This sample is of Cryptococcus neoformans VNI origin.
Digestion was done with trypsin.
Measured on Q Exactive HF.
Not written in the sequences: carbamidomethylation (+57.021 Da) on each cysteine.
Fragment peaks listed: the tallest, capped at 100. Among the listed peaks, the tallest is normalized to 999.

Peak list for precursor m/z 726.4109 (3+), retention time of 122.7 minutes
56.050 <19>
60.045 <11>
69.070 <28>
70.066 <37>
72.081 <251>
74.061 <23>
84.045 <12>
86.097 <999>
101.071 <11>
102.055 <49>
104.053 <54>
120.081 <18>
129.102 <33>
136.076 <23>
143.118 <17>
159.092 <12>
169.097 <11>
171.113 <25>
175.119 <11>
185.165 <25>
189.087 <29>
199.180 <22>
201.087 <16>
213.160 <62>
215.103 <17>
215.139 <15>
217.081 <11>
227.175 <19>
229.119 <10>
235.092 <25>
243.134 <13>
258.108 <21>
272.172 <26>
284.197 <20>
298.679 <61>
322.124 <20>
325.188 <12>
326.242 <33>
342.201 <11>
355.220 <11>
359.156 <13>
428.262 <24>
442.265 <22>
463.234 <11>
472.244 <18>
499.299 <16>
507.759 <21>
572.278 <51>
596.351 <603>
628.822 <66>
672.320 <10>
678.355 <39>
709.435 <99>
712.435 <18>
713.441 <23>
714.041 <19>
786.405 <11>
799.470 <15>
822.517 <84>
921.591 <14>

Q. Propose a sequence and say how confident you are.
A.
- DDIKEALTGAEIVIIPAGVPR (confidence 0.98)

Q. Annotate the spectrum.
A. 175.119 [y1]; 272.172 [y2]; 428.262 [y4]; 499.299 [y5]; 596.351 [y6]; 298.679 [y6++]; 709.435 [y7]; 355.220 [y7++]; 822.517 [y8]; 921.591 [y9]; 472.244 [b4]; 672.320 [b6]; 507.759 [b10++]; 572.278 [b11++]; 628.822 [b12++]; 678.355 [b13++]; 463.234 [b9-H2O++]; 169.097 [internal PA]; 185.165 [internal IV-CO]; 199.180 [internal II-CO]; 201.087 [internal EA]; 213.160 [internal IV]; 215.139 [internal LT]; 227.175 [internal II]; 229.119 [internal DI]; 243.134 [internal EI]; 258.108 [internal GAE]; 325.188 [internal PAGV]; 326.242 [internal IVI]; 342.201 [internal EIV]; 359.156 [internal TGAE]; 442.265 [internal IKEA]; 70.066 [imm. P]; 72.081 [imm. V]; 74.061 [imm. T]; 84.045 [imm. E-H2O]; 86.097 [imm. L/I]; 102.055 [imm. E]

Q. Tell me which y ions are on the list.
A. y1, y2, y4, y5, y6, y7, y8 and y9.

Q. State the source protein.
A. Malate dehydrogenase (CNAG_03225, J9VXN5), residues 83 to 103.

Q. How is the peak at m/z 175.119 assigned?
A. The m/z 175.119 peak is y1, meaning the last residue (R), charge 1+.